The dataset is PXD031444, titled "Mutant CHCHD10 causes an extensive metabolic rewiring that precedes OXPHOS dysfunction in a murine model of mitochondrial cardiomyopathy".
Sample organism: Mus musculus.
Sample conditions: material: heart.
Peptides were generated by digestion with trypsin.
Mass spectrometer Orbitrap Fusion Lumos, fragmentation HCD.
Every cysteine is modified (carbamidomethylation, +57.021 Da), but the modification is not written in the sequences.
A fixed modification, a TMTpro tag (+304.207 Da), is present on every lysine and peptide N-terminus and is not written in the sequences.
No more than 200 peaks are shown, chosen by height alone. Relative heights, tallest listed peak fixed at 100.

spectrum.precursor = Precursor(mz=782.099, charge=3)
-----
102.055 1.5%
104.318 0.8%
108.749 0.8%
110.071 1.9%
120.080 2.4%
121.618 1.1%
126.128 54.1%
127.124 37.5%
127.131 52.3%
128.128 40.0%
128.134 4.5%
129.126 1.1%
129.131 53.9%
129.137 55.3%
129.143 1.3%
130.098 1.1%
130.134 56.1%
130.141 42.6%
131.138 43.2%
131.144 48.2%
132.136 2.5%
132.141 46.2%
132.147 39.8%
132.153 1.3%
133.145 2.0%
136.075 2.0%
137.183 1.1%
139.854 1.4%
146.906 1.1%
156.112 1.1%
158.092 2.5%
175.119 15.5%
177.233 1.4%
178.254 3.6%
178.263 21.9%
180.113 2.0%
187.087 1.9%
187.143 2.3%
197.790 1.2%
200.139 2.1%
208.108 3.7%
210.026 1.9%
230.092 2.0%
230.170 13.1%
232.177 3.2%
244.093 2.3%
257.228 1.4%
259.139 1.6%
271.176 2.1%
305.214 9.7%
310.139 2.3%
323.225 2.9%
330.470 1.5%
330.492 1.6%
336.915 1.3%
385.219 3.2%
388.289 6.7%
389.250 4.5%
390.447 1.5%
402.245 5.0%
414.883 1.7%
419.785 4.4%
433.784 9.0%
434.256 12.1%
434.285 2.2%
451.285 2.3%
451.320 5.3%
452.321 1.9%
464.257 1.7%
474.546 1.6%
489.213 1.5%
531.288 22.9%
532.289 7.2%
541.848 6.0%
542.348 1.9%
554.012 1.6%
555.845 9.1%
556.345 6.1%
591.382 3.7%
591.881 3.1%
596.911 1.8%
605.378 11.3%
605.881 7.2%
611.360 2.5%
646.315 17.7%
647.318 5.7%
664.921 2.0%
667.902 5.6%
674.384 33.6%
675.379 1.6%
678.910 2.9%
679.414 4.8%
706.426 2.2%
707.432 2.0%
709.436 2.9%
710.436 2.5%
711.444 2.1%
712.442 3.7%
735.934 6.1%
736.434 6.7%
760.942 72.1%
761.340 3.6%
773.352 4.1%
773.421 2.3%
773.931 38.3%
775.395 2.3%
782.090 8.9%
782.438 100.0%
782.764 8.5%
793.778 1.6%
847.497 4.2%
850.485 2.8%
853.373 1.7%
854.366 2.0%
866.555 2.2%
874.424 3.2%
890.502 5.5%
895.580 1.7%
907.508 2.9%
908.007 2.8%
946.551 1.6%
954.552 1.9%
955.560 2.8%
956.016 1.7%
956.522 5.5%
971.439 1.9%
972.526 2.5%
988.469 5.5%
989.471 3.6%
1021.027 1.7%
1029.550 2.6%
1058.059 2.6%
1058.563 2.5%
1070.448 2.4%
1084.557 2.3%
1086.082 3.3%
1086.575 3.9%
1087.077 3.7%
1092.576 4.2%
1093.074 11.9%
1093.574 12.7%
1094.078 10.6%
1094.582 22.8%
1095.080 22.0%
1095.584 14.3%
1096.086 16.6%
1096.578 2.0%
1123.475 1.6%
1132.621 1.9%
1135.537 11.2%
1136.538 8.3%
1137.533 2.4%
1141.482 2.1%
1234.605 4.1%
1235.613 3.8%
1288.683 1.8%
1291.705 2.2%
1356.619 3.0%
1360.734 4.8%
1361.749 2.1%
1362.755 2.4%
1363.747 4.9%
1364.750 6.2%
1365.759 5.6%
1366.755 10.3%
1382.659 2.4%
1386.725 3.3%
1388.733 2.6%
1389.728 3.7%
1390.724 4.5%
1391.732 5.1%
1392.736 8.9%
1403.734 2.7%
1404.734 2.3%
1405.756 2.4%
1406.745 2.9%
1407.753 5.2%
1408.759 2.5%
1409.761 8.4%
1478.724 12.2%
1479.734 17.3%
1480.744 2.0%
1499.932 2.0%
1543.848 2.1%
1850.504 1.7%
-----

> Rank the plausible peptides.
1. EKPFVFNLDDENIR, 99%

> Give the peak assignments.
102.055 imm E; 120.080 imm F; 126.128 reporter; 127.124 reporter; 127.131 reporter; 128.128 reporter; 128.134 reporter; 129.126 reporter; 129.131 reporter; 129.137 reporter; 129.143 reporter; 130.134 reporter; 130.141 reporter; 131.138 reporter; 131.144 reporter; 132.136 reporter; 132.141 reporter; 132.147 reporter; 132.153 reporter; 133.145 reporter; 158.092 y1-NH3; 175.119 y1; 271.176 y2-NH3; 305.214 intact tag; 385.219 y3-NH3; 402.245 y3; 433.784 b2²⁺; 434.256 b1; 434.285 b2²⁺ M+1; 531.288 y4; 532.289 y4 M+1; 555.845 b4²⁺; 556.345 b4²⁺ M+1; 605.378 b5²⁺; 605.881 b5²⁺ M+1; 646.315 y5; 647.318 y5 M+1; 678.910 b6²⁺; 735.934 b7²⁺; 736.434 b7²⁺ M+1; 761.340 y6; 866.555 b2; 874.424 y7; 907.508 b10²⁺; 908.007 b10²⁺ M+1; 956.016 y13²⁺; 971.439 y8-NH3; 988.469 y8; 989.471 y8 M+1; 1135.537 y9; 1136.538 y9 M+1; 1137.533 y9 M+2; 1234.605 y10; 1235.613 y10 M+1; 1478.724 y12; 1479.734 y12 M+1; 1480.744 y12 M+2